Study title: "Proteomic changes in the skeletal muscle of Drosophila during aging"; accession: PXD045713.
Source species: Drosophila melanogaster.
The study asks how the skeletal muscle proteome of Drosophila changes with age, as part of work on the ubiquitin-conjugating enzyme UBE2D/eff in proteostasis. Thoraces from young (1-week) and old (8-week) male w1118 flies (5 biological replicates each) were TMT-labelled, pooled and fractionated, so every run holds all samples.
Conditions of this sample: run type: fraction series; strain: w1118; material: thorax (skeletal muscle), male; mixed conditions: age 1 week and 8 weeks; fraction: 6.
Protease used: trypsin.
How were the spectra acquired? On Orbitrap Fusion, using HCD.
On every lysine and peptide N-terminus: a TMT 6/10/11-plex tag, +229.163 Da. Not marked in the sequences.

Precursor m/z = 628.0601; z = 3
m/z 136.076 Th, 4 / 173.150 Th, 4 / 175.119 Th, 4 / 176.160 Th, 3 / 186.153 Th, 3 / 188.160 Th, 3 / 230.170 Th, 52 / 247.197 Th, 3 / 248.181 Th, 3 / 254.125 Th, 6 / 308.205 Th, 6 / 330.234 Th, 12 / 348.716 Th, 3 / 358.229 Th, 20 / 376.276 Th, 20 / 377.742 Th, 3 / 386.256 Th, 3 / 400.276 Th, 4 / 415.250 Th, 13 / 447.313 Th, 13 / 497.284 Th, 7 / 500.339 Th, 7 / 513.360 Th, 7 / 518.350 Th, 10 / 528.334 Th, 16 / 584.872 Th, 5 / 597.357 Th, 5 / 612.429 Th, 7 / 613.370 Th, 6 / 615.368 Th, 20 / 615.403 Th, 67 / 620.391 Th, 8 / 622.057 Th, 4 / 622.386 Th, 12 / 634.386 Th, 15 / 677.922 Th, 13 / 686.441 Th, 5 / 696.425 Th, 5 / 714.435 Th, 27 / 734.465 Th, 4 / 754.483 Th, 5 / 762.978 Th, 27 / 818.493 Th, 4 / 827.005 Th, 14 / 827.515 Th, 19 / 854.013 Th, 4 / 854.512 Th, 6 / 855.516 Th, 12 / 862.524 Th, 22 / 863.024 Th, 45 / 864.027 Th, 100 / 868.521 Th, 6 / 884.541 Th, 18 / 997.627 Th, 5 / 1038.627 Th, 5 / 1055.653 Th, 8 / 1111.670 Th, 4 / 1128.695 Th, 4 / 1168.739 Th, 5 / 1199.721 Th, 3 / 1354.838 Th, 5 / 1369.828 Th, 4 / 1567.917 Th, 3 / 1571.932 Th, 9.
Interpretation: QGISVIGLNRPAAK
Probability correct: 99%
Also possible: n/a
Modifications: only the fixed ones
Calculated mass: 1881.1566 Da
Precursor mass error: +1.0 ppm
Intensity explained: 60%
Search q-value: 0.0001
Protein: SD19268p (Dmel\CG8778, A1Z934)
Residues: 47-60
Precursor neutral mass: 1881.158 Da
Residues whose order the peaks leave open: none
Peak annotations:
mz,ion
230.170,intact tag
308.205,y(4)(2+)
330.234,a(1)
358.229,b(1)
376.276,y(1)
377.742,y(5)-NH3(2+)
386.256,y(5)(2+)
415.250,b(2)
447.313,y(2)
500.339,a(3)
518.350,y(3)
528.334,b(3)
584.872,y(9)(2+)
597.357,b(4)-H2O
615.368,b(4)
615.403,y(4)
622.057,precursor-H2O(3+)
622.386,precursor-NH3(3+)
634.386,b(10)(2+)
677.922,y(11)(2+)
686.441,a(5)
696.425,b(5)-H2O
714.435,b(5)
734.465,y(12)(2+)
754.483,y(5)-NH3
762.978,y(13)(2+)
827.515,b(6)
868.521,y(6)-NH3
884.541,b(7)
997.627,b(8)
1038.627,y(8)-NH3
1055.653,y(8)
1111.670,b(9)
1168.739,y(9)
1354.838,y(11)